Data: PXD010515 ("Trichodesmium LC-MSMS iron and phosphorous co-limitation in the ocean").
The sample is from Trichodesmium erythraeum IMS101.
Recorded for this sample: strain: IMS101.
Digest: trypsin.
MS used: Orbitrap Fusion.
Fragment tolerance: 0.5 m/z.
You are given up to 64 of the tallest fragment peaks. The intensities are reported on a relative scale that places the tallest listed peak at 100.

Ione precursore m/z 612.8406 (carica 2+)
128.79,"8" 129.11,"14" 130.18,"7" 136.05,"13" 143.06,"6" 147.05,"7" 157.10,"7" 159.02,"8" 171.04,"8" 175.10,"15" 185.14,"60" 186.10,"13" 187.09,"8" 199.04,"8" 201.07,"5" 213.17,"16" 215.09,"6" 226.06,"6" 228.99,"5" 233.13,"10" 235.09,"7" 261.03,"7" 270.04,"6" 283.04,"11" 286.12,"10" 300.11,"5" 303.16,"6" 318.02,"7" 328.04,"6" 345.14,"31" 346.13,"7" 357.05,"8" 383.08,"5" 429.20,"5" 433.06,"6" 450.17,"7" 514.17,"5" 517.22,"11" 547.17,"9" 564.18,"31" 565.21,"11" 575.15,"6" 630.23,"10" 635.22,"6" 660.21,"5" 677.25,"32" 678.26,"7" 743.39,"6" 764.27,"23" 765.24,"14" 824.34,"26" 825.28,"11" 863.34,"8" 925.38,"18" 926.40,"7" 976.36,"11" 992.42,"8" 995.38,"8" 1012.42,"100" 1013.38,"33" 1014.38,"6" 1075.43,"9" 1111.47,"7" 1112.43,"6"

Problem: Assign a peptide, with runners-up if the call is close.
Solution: LVSTFLNFQR [near certain]

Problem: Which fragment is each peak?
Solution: y1-18 at 157.10, y1 at 175.10, a2 at 185.14, b2 at 213.17, b3-17 at 283.04, y2-17 at 286.12, b3 at 300.11, y2 at 303.16, b4-18 at 383.08, y3-17 at 433.06, y3 at 450.17, y4-17 or y9-18^2 at 547.17, y4 at 564.18, y4 13C at 565.21, y5-17 at 660.21, y5 at 677.25, y5 13C at 678.26, y6 at 824.34, y6 13C at 825.28, y7 at 925.38, y7 13C at 926.40, y8-17 at 995.38, y8 at 1012.42, y8 13C at 1013.38, y9 at 1111.47, y9 13C at 1112.43